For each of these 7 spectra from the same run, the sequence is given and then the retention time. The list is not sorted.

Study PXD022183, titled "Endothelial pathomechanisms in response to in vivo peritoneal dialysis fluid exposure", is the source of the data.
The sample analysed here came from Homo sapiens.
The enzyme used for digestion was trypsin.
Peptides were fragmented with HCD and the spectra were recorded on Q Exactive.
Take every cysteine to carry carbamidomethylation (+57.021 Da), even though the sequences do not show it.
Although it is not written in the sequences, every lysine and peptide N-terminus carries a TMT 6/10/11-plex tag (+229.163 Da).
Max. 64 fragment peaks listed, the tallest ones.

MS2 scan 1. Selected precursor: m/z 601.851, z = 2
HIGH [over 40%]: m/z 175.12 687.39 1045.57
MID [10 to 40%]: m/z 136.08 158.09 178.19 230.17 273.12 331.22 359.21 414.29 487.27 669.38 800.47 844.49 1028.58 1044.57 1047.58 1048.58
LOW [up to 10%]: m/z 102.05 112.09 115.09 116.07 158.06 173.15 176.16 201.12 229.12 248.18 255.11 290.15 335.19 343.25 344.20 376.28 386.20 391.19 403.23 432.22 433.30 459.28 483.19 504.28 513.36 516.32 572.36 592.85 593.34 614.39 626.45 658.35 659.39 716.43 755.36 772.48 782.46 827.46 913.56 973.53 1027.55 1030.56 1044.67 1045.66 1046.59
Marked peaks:
m/z 175.12: y1
m/z 290.15: y2
m/z 403.23: y3
m/z 516.32: y4
m/z 716.43: y6
m/z 844.49: y7
m/z 359.21: b1
m/z 487.27: b2
m/z 687.39: b4
m/z 800.47: b5
m/z 913.56: b6
m/z 1028.58: b7
m/z 158.09: y1-NH3
m/z 273.12: y2-NH3
m/z 386.20: y3-NH3
m/z 827.46: y7-NH3
m/z 669.38: b4-H2O
m/z 782.46: b5-H2O
m/z 331.22: a1
m/z 459.28: a2
m/z 572.36: a3
m/z 659.39: a4
m/z 772.48: a5
m/z 592.85: parent-H2O++
m/z 593.34: parent-NH3++
m/z 201.12: LS internal
m/z 229.12: LD internal
m/z 102.05: imm E
m/z 112.09: imm R-NH3
m/z 230.17: whole tag
Interpretation: EQLSLLDR (prob. 99%)
tR = 72.2 min

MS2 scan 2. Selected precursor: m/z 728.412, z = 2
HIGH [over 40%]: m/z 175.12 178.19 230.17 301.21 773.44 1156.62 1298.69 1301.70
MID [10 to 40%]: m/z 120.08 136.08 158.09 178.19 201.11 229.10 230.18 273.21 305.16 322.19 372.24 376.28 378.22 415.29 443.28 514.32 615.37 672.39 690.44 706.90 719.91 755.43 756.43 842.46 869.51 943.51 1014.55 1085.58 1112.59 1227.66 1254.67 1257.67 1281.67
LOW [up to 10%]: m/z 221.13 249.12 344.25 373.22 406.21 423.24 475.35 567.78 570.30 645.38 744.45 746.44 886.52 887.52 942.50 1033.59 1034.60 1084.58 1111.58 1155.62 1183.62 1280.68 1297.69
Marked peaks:
m/z 175.12: y1
m/z 322.19: y2
m/z 423.24: y3
m/z 570.30: y4
m/z 942.50: y8
m/z 1084.58: y10
m/z 1155.62: y11
m/z 301.21: b1
m/z 372.24: b2
m/z 443.28: b3
m/z 514.32: b4
m/z 615.37: b5
m/z 672.39: b6
m/z 773.44: b7
m/z 886.52: b8
m/z 1033.59: b9
m/z 158.09: y1-NH3
m/z 305.16: y2-NH3
m/z 406.21: y3-NH3
m/z 755.43: b7-H2O
m/z 273.21: a1
m/z 344.25: a2
m/z 415.29: a3
m/z 120.08: imm F
m/z 230.17: whole tag
m/z 887.52: b8 M+1
m/z 1034.60: b9 M+1
Interpretation: AAAATGTIFTFR (prob. 99%)
tR = 87.9 min

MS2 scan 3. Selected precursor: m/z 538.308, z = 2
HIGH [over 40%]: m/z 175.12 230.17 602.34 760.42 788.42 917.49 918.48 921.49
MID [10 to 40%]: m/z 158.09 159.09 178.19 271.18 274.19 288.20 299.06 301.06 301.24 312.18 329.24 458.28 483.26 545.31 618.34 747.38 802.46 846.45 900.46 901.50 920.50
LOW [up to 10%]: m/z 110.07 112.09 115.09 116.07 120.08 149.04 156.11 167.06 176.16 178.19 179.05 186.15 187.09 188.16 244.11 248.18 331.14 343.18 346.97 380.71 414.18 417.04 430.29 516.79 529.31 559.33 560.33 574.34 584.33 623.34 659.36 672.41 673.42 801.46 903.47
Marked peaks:
m/z 175.12: y1
m/z 288.20: y2
m/z 618.34: y5
m/z 747.38: y6
m/z 329.24: b1
m/z 458.28: b2
m/z 545.31: b3
m/z 602.34: b4
m/z 788.42: b5
m/z 901.50: b6
m/z 158.09: y1-NH3
m/z 271.18: y2-NH3
m/z 584.33: b4-H2O
m/z 301.24: a1
m/z 430.29: a2
m/z 574.34: a4
m/z 760.42: a5
m/z 529.31: parent-H2O++
m/z 244.11: GW internal
m/z 331.14: SGW internal
m/z 112.09: imm R-NH3
m/z 159.09: imm W
m/z 230.17: whole tag
Interpretation: VESGWIR (prob. 99%)
tR = 67.8 min

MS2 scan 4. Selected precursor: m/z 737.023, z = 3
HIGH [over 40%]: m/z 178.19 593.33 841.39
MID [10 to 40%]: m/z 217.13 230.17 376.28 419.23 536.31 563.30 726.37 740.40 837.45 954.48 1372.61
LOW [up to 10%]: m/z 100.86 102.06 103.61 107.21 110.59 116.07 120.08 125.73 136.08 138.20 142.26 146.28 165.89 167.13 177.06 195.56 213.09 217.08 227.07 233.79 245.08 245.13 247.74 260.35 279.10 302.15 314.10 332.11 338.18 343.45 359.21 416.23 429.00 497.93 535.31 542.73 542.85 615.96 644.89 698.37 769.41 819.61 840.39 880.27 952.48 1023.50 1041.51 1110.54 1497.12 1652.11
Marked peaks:
m/z 376.28: y1
m/z 536.31: y2
m/z 593.33: y3
m/z 740.40: y4
m/z 837.45: y5
m/z 419.23: y5++
m/z 952.48: y6
m/z 359.21: b1
m/z 416.23: b2
m/z 563.30: b3
m/z 726.37: b4
m/z 841.39: b5
m/z 954.48: b6
m/z 1041.51: b7
m/z 1372.61: b10
m/z 1023.50: b7-H2O
m/z 1110.54: b8-H2O
m/z 535.31: a3
m/z 698.37: a4
m/z 213.09: DP internal
m/z 217.08: SE internal
m/z 217.13: PF-CO internal
m/z 227.07: ED-H2O internal
m/z 245.08: ED internal
m/z 245.13: PF internal
m/z 279.10: YD internal
m/z 302.15: PFG internal
m/z 314.10: SED-H2O internal
m/z 332.11: SED internal
m/z 102.06: imm E
m/z 120.08: imm F
m/z 136.08: imm Y
m/z 230.17: whole tag
Interpretation: EGFYDLSSEDPFGCK (prob. 99%)
tR = 95.8 min

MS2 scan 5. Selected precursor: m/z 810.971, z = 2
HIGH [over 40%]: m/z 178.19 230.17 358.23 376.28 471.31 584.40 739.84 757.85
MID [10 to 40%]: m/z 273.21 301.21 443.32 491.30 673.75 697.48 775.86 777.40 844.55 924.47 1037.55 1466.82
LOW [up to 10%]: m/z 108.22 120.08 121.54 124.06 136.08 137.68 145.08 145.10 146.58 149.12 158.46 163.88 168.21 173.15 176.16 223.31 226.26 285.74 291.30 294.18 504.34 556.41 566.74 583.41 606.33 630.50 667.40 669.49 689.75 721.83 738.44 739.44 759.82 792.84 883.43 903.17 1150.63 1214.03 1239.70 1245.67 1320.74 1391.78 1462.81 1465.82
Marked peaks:
m/z 376.28: y1
m/z 491.30: y2
m/z 606.33: y3
m/z 777.40: y5
m/z 924.47: y6
m/z 1037.55: y7
m/z 1150.63: y8
m/z 1320.74: y10
m/z 301.21: b1
m/z 358.23: b2
m/z 471.31: b3
m/z 584.40: b4
m/z 697.48: b5
m/z 844.55: b6
m/z 1245.67: b10
m/z 273.21: a1
m/z 443.32: a3
m/z 556.41: a4
m/z 669.49: a5
m/z 120.08: imm F
m/z 230.17: whole tag
Interpretation: AGLILFGNDDK (prob. 99%)
tR = 97.0 min

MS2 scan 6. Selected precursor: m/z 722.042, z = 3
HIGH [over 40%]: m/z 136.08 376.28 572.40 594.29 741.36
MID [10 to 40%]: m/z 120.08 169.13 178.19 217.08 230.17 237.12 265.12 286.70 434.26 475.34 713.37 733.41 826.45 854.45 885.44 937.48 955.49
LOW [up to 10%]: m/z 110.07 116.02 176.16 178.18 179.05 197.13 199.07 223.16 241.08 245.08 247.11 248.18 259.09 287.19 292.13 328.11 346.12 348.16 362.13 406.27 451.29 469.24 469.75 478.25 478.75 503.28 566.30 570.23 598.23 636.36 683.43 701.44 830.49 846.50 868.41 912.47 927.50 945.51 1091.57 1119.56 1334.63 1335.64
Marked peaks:
m/z 376.28: y1
m/z 475.34: y2
m/z 572.40: y3
m/z 286.70: y3++
m/z 701.44: y4
m/z 830.49: y5
m/z 945.51: y6
m/z 287.19: b1
m/z 434.26: b2
m/z 594.29: b3
m/z 741.36: b4
m/z 854.45: b5
m/z 955.49: b6
m/z 1334.63: b9
m/z 683.43: y4-H2O
m/z 927.50: y6-H2O
m/z 937.48: b6-H2O
m/z 406.27: a2
m/z 566.30: a3
m/z 713.37: a4
m/z 826.45: a5
m/z 169.13: PV-CO internal
m/z 197.13: PV internal
m/z 199.07: TD-H2O internal
m/z 217.08: TD internal
m/z 237.12: TY-CO internal
m/z 241.08: EE-H2O internal
m/z 245.08: DE internal
m/z 247.11: TY-H2O internal
m/z 259.09: EE internal
m/z 265.12: TY internal
m/z 328.11: TDE-H2O internal
m/z 346.12: TDE internal
m/z 120.08: imm F
m/z 136.08: imm Y
m/z 230.17: whole tag
Interpretation: GFCFITYTDEEPVK (prob. 99%)
tR = 97.6 min

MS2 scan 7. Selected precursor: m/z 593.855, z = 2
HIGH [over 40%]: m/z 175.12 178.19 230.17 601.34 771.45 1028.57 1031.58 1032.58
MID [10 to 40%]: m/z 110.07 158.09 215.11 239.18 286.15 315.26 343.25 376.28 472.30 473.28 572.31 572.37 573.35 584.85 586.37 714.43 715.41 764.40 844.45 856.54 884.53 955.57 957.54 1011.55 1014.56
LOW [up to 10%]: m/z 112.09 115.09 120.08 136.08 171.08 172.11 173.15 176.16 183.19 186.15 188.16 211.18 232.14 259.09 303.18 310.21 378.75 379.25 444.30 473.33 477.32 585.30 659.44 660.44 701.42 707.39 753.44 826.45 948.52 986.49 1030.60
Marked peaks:
m/z 175.12: y1
m/z 232.14: y2
m/z 303.18: y3
m/z 473.28: y5
m/z 586.37: y6
m/z 715.41: y7
m/z 844.45: y8
m/z 343.25: b1
m/z 472.30: b2
m/z 601.34: b3
m/z 714.43: b4
m/z 771.45: b5
m/z 884.53: b6
m/z 955.57: b7
m/z 158.09: y1-NH3
m/z 215.11: y2-NH3
m/z 286.15: y3-NH3
m/z 826.45: y8-H2O
m/z 753.44: b5-H2O
m/z 315.26: a1
m/z 444.30: a2
m/z 573.35: a3
m/z 856.54: a6
m/z 584.85: parent-H2O++
m/z 259.09: EE internal
m/z 112.09: imm R-NH3
m/z 230.17: whole tag
Interpretation: LEELGLAGR (prob. 99%)
tR = 78.0 min